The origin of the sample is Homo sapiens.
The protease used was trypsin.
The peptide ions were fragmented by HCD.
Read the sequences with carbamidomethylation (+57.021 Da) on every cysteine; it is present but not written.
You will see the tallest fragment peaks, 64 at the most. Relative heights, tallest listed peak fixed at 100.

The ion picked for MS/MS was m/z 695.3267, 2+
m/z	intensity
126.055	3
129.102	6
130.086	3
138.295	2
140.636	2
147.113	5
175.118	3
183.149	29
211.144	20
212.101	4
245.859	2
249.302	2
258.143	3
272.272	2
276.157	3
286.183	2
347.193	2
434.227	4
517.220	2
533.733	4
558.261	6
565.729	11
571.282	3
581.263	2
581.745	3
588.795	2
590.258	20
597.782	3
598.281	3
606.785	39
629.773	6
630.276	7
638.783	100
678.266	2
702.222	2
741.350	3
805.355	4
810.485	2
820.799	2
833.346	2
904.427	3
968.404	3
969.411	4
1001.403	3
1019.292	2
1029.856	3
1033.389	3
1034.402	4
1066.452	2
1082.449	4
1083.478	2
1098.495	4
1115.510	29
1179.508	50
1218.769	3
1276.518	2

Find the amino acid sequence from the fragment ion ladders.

Precursor: m/z 695.3267; charge: 2+; neutral mass: 1388.639 Da.

Stepping through the y ions from the C-terminus, beginning from water plus a proton (19.018):
y1 147.113: +128.095 = K
y2 276.157: +129.044 = E
y3 347.193: +71.036 = A
y4 434.227: +87.034 = S
y5 571.282: +137.055 = H
y7 805.355: +234.073 = a gap that could be M(+15.99) + S
y8 968.404: +163.049 = Y
y9 1082.449: +114.045 = N
y10 1179.508: +97.059 = P
Beyond the last y ion, up to the whole peptide (MH+): 210.14 = a gap that could be L/I + P

Reading, N- to C-terminus: [210.14]PNY[234.073]HSAEK (unresolved stretches are given as masses).

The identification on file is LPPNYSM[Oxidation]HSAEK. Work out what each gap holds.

LP weighs 210.137, for the gap of 210.14.
SM[Oxidation] weighs 234.067, for the gap of 234.073.
The whole peptide comes to 1388.639 Da, against 1388.639 measured.

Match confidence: confident, 99%
Ion assignments: y1-H2O 129.102 | y1-NH3 130.086 | y1 147.113 | a2 183.149 | b2 211.144 | internal PN 212.101 | y2-H2O 258.143 | y2 276.157 | y3 347.193 | y4 434.227 | y10-CH4SO²⁺ 558.261 | y5 571.282 | y10-H2O²⁺ 581.263 | y10-NH3²⁺ 581.745 | y10²⁺ 590.258 | y11-CH4SO²⁺ 606.785 | y11-H2O²⁺ 629.773 | y11-NH3²⁺ 630.276 | y11²⁺ 638.783 | y7-CH4SO 741.350 | y7 805.355 | y8 968.404 | y9 1082.449 | y10-CH4SO 1115.510 | y10 1179.508